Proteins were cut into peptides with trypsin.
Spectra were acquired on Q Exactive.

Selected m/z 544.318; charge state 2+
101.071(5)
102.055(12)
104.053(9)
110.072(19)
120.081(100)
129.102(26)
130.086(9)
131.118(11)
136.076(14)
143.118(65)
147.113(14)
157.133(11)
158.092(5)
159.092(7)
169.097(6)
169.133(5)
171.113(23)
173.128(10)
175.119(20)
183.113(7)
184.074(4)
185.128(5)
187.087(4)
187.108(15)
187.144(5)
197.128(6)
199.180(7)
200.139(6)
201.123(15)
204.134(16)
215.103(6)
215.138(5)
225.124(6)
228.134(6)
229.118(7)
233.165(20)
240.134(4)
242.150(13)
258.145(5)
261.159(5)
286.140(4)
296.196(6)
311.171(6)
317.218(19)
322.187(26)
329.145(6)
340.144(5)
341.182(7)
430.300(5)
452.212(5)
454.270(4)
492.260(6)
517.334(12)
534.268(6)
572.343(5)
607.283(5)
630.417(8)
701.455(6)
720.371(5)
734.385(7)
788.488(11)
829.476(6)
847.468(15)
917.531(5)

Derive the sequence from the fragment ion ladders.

Precursor m/z 544.318, charge 2+, neutral mass 1086.621 Da.

y series (read from the C-terminus; start 19.018, water plus a proton):
y1 147.113: +128.095 = K
y2 204.134: +57.021 = G
y3 317.218: +113.084 = L/I
y4 430.300: +113.082 = L/I
y5 517.334: +87.034 = S
y6 630.417: +113.083 = L/I
y7 701.455: +71.038 = A
y8 788.488: +87.033 = S
y9 917.531: +129.043 = E
From the last y ion to the intact peptide (MH+): 170.10 = a gap that fits A + V, or G + L/I (order open)

Putting the steps together: <gap 170.10>ESALSLLGK. This is not a full sequence. I and L are not distinguished.

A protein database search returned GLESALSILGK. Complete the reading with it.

170.10 = GL (calculated 170.106)
Its calculated mass is 1086.628 Da, and the precursor gives 1086.621.

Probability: 0.99
Labelled peaks:
- y1 +K, 147.11
- y2 +G, 204.13
- y3 +L, 317.22
- y4 +I, 430.30
- y5 +S, 517.33
- y6 +L, 630.42
- y7 +A, 701.46
- y8 +S, 788.49
- y9 +E, 917.53
- b2 +GL, 171.11
- y1-H2O, 129.10
- y1-NH3, 130.09
- y2-NH3, 187.11
- a2, 143.12
- imm E, 102.06